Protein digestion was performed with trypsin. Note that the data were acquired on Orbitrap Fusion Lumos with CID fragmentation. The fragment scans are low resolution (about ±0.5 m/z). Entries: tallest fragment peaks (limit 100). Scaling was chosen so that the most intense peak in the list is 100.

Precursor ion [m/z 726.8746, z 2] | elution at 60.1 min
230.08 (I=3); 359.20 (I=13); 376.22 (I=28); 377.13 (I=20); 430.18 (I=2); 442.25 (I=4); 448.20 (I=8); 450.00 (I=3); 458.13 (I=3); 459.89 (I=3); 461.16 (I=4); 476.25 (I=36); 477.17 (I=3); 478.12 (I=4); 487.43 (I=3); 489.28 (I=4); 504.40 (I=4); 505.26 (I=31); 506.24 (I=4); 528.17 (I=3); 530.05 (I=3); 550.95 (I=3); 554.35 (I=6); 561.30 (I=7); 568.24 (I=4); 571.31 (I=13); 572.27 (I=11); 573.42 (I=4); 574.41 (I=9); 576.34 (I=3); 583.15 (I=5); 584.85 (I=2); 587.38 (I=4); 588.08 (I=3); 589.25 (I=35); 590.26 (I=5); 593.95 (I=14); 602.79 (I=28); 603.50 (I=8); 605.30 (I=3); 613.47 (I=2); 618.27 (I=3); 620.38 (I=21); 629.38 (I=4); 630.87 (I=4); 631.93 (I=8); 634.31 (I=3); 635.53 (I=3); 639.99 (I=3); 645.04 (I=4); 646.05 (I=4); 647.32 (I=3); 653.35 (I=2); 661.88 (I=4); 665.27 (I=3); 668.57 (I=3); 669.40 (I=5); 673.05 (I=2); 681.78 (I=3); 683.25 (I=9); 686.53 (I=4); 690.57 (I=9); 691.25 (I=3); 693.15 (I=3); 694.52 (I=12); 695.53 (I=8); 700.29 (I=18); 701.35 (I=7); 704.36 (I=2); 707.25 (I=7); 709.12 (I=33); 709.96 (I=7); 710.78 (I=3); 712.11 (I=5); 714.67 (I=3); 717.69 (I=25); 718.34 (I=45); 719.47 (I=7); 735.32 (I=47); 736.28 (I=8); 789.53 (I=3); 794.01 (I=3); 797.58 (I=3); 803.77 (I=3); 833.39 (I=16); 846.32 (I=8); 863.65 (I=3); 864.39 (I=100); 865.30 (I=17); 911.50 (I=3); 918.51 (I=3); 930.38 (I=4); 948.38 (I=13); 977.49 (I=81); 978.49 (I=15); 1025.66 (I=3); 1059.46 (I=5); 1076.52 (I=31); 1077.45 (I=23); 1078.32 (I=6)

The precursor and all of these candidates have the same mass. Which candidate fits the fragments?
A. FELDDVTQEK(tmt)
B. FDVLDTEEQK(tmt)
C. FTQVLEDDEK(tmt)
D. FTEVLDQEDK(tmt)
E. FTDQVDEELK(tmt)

C. b and y ions matched: 9 for A, 9 for B, 16 for C, 9 for D and 6 for E.

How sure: confident
Fragment matches: y1-NH3 or b3-H2O 359.20 | y1 376.22 | b3 377.13 | a4 448.20 | b4-H2O 458.13 | b4 476.25 | b4 iso1 477.17 | y2 505.26 | y2 iso1 506.24 | b5-H2O 571.31 | b5 589.25 | b5 iso1 590.26 | y8-H2O++ 593.95 | y8++ 602.79 | y3 620.38 | b6-H2O 700.29 | precursor-H2O++ 717.69 | y4 735.32 | y4 iso1 736.28 | b7 833.39 | y5 864.39 | y5 iso1 865.30 | b8-H2O 930.38 | b8 948.38 | y6 977.49 | y6 iso1 978.49 | y7 1076.52 | b9 1077.45 | b9 iso1 1078.32